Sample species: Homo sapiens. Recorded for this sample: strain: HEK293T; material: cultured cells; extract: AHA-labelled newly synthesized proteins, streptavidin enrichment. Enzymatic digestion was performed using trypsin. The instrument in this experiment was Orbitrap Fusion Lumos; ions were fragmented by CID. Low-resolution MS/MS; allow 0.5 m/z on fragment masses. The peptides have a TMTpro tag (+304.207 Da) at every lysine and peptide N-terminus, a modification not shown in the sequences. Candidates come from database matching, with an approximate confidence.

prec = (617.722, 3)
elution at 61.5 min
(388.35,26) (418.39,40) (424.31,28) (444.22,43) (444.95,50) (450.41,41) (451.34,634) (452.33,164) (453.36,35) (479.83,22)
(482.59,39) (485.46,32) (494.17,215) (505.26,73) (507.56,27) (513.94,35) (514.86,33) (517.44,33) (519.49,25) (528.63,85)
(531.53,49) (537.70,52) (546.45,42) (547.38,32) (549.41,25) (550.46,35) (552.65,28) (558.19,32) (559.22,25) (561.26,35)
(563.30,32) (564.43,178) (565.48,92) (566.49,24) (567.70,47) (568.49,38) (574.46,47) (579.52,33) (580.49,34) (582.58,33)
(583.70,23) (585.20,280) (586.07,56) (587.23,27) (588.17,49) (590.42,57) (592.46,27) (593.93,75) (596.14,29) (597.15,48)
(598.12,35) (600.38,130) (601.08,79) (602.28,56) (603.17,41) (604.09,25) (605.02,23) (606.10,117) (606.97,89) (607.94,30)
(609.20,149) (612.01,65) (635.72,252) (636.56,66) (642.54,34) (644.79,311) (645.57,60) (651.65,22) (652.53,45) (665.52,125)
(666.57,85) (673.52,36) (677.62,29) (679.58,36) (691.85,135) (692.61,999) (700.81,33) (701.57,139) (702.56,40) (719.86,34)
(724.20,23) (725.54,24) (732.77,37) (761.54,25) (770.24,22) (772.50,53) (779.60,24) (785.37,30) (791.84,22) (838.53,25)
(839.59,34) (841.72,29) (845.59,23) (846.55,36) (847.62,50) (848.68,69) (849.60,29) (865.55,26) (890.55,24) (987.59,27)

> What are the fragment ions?
y1 +K	451.34
y2 +L	564.43
y3 +T	665.52
y5 +SL	865.55
b1 +L	418.39
b7²⁺	494.17
b10²⁺ +SLT	644.79
y1 iso1	452.33

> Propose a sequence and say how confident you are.
LQVGQGVSLTLK
Confidence in the match: 99%

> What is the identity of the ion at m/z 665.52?
What appears at m/z 665.52 is y3, namely the last 3 residues (TLK), charge 1+.